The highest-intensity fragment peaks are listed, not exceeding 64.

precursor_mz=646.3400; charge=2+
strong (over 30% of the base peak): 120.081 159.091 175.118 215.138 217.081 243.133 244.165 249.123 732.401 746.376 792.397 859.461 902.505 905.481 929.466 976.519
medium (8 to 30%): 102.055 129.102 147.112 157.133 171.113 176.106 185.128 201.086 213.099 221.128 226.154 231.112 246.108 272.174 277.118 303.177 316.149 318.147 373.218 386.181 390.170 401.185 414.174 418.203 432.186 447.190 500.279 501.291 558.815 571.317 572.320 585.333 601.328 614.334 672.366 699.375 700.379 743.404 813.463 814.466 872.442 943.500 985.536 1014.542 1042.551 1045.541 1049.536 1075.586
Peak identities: 147.112 [y1+], 244.165 [y2+], 585.333 [y6+], 732.401 [y7+], 902.505 [y9+], 1049.536 [y10+], 243.133 [b2+], 390.170 [b3+], 447.190 [b4+], 129.102 [y1-H2O+], 226.154 [y2-H2O+], 985.536 [y10-CH4SO+], 215.138 [a2+], 614.334 [prec-CH4SO++], 318.147 [int. M[Oxidation]GL], 102.055 [imm(E)], 120.081 [imm(F)]
Proposed peptide: IEM[Oxidation]GLFGNAVPK
Confidence: 99%
Next best: none found
PTMs: oxidation on M3
Formula: C58H94N14O17S
Error: +1.0 ppm
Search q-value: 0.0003
Measured neutral mass: 1290.665 Da

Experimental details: Sample source (organism): Marchantia polymorpha. Digest: trypsin. The peptide ions were fragmented by HCD; the mass spectrometer was Q Exactive Plus.